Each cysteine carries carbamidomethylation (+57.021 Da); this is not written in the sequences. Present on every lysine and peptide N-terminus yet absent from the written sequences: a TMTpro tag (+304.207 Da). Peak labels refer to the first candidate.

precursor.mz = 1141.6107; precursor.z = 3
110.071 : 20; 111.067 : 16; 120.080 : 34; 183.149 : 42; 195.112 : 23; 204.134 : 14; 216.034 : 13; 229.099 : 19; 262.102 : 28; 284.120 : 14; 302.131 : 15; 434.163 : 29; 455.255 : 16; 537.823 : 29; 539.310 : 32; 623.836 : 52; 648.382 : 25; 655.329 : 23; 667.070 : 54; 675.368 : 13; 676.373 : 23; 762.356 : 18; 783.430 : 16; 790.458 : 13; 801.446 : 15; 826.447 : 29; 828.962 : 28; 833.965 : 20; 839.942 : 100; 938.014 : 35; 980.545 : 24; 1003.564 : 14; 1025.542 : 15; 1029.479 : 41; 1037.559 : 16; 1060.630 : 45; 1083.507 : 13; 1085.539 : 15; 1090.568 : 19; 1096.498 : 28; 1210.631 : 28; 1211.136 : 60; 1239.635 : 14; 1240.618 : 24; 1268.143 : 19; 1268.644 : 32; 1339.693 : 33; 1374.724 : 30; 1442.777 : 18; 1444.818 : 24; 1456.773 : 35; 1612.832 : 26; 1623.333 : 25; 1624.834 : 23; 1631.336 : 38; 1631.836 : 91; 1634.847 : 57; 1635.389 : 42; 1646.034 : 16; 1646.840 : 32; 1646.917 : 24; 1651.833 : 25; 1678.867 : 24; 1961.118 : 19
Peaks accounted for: y9 = 1029.479 | y11 +PL = 1239.635 | y24²⁺ = 1268.143 | y27²⁺ +HLV = 1442.777 | b2 +YA = 539.310 | b3 +H = 676.373 | b6 +LVD[Cation:Na] = 1025.542 | b13 = 1678.867 | b13²⁺ = 839.942 | b15²⁺ +VP = 938.014 | b28²⁺ = 1624.834 | a3 = 648.382 | Imm-H = 110.071 | Imm-F = 120.080 | y24²⁺ isotope = 1268.644
Candidate sequences:
1) YAHLVDVGQVGVNVPIPVPLPMFSFTGSR and a sodium ion in place of a proton (+21.982 Da), position not fixed by the fragments (0.40)
2) something unlisted (0.60)

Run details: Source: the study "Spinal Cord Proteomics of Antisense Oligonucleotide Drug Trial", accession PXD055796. The sample was obtained from Homo sapiens. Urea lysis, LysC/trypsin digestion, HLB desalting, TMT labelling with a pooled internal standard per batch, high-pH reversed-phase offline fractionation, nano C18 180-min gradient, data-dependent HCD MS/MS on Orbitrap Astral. Sample conditions: run type: fraction series; material: spinal cord tissue; extract: high-pH reversed-phase peptide fraction; fraction: 54. Digestion protease: trypsin. The spectra come from Orbitrap Astral, and fragmentation was by HCD.